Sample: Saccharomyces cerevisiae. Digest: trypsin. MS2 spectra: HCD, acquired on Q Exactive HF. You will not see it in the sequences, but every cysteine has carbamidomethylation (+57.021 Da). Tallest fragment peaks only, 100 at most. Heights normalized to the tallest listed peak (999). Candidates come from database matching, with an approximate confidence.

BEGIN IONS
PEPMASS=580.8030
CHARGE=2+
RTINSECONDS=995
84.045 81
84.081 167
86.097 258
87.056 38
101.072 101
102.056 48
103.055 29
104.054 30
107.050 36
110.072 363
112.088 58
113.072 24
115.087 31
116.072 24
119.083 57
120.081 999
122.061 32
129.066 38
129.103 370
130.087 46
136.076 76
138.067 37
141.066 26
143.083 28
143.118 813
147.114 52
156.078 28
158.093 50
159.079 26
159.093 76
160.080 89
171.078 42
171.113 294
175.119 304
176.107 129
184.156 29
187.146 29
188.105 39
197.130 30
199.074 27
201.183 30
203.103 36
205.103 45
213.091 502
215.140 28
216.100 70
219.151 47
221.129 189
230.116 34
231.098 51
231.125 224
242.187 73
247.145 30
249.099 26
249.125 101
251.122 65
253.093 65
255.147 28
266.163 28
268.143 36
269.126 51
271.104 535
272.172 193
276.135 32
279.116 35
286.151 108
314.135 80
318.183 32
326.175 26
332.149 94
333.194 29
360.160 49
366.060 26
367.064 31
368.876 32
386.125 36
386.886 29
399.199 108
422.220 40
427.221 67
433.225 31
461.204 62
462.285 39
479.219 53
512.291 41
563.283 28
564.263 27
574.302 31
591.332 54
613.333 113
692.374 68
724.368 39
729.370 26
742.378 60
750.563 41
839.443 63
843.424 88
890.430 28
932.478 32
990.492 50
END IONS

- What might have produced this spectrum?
  * AVFTETLKHD, confident, 99%

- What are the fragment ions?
  271.10	y2
399.20	y3
512.29	y4
613.33	y5
742.38	y6
843.42	y7
422.22	y7++
990.49	y8
171.11	b2
318.18	b3
253.09	y2-H2O
724.37	y6-H2O
143.12	a2
187.15	int(TL-CO)
197.13	int(TL-H2O)
203.10	int(TE-CO)
215.14	int(TL)
219.15	int(VF-CO)
221.13	int(FT-CO)
231.10	int(TE)
242.19	int(LK)
247.15	int(VF)
249.13	int(FT)
266.16	int(KH)
314.14	int(TET-H2O)
332.15	int(TET)
479.22	int(FTET)
84.05	E-H2O immonium
84.08	K-NH3 immonium
86.10	L/I immonium
102.06	E immonium
110.07	H immonium
120.08	F immonium

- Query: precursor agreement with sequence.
  A theoretical m/z of 580.8009 puts the error at +3.5 ppm.

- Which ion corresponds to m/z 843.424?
  Identity of m/z 843.424: y7 - the last 7 residues (TETLKHD), charge 1+.